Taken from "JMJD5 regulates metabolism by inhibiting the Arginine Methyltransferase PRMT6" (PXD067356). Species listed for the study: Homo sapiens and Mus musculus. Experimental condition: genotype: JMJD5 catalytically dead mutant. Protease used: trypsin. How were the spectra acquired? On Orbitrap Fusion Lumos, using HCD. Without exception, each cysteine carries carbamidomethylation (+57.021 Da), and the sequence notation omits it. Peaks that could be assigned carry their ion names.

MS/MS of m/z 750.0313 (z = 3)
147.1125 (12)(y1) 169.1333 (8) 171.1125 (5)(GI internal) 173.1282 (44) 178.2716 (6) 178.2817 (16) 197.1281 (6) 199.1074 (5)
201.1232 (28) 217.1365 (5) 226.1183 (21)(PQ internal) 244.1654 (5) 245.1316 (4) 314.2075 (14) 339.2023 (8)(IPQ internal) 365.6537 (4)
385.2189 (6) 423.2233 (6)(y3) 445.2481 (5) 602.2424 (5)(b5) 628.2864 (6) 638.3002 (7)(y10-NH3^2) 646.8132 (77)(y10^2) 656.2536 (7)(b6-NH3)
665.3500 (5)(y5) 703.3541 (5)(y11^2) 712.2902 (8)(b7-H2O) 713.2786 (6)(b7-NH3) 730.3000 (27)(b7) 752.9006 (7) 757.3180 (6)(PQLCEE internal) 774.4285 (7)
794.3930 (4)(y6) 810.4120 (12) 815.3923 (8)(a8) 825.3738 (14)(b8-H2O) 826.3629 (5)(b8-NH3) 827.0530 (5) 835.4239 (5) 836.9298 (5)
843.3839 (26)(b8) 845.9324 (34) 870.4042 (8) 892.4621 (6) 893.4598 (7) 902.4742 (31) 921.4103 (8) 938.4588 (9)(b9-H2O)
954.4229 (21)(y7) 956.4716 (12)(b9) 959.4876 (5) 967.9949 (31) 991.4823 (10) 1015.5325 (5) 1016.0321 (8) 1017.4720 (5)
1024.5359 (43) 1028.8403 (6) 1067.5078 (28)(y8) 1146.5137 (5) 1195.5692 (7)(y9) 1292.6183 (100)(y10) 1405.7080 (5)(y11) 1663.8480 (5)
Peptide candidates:
1. QEESQAGIIPQLCEELFEK - 0.99
Molecular formula: C97H154N24O35S; Precursor error: -0.4 ppm; Explained intensity: 51%; Neutral mass: 2247.072 Da